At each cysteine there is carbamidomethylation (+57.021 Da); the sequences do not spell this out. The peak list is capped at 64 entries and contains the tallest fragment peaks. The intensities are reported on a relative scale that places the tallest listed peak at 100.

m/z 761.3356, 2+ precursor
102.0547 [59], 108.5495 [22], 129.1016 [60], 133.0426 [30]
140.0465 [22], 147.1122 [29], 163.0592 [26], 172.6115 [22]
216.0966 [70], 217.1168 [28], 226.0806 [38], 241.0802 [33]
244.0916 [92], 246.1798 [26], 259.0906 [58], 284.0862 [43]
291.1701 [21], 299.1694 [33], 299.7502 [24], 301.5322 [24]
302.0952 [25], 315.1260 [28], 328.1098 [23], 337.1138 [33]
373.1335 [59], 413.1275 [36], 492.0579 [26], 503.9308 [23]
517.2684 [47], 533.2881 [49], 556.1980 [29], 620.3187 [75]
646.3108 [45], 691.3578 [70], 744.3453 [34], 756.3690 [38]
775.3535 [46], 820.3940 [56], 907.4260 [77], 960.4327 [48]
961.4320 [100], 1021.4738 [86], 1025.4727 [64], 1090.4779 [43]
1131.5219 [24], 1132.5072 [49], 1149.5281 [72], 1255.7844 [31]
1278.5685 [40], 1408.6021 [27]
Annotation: b2 244.09; y10 1021.47; y9 907.43; y6 620.32; y11 1149.53; y7 691.36; a2 216.10; y1-H2O 129.10; b3 373.13; Imm-E 102.05; int. EE 259.09; y8 820.39; y5 533.29; y11-NH3 1132.51; y12 1278.57; b2-H2O 226.08; int. EE-H2O 241.08; y1 147.11; y2 246.18; y11-H2O 1131.52
Likeliest peptide: NEEQNSEASTGEVK [0.99]
Calculated mass: 1520.6591 Da
Bond coverage: 10 of 13
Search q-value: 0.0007
Source protein: Polyglutamine-binding protein 1 (LOC116294492, A0A6P8HZD2)
Measured neutral mass: 1520.657 Da

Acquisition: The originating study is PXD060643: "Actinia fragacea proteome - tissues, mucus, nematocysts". This one is from Actinia fragacea. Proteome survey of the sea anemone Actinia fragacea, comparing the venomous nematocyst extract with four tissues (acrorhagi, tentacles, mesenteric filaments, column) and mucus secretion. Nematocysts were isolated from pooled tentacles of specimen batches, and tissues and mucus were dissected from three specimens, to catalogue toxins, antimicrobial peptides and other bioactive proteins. Sample conditions: extract: SDT buffer protein extract, trypsin digest. Proteins were digested with trypsin. The instrument in this experiment was Q Exactive HF.